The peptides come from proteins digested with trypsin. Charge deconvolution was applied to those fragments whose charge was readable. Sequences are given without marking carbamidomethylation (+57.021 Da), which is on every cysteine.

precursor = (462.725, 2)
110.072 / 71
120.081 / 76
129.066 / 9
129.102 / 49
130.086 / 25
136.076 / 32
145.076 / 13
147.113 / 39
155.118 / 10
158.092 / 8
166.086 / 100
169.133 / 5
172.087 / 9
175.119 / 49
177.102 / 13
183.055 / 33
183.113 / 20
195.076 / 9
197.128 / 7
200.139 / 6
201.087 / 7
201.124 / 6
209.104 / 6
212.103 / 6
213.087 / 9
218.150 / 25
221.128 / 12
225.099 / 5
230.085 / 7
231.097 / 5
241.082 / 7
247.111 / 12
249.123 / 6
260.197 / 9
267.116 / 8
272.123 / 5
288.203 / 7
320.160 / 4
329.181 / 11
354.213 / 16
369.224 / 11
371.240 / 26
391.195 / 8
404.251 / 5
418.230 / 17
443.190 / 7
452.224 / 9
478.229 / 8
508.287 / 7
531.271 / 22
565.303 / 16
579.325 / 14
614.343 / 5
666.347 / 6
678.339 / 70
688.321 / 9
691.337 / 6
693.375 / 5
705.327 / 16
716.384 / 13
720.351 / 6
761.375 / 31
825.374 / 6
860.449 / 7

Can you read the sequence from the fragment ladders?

The precursor ion at m/z 462.725 carries charge 2+, so its neutral mass is 923.435 Da.

Series: y; read from: C-terminus; start: water plus a proton (19.018):
y1 175.119: +156.101 = R
y3 371.240: +196.121 = a gap that may be P + V (this step gives no order)
y4 531.271: +160.031 = C(+57.02)
y5 678.339: +147.068 = F
y6 825.374: +147.035 = M(+15.99)
Taking the last y ion from MH+ leaves 99.07 = V

Result: VM[Oxidation]FC(196.121 Da)R, incomplete where a mass is shown.

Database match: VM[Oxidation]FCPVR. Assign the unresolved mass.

PV weighs 196.121, for the gap of 196.121.
Peptide mass: 923.436 Da (calculated).

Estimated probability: 0.99
Labelled peaks: [(120.081, "imm F"), (678.339, "y5"), (175.119, "y1"), (761.375, "y6-CH4SO"), (371.240, "y3"), (531.271, "y4"), (183.113, "b2-CH4SO"), (354.213, "y3-NH3"), (247.111, "b2"), (158.092, "y1-NH3"), (825.374, "y6")]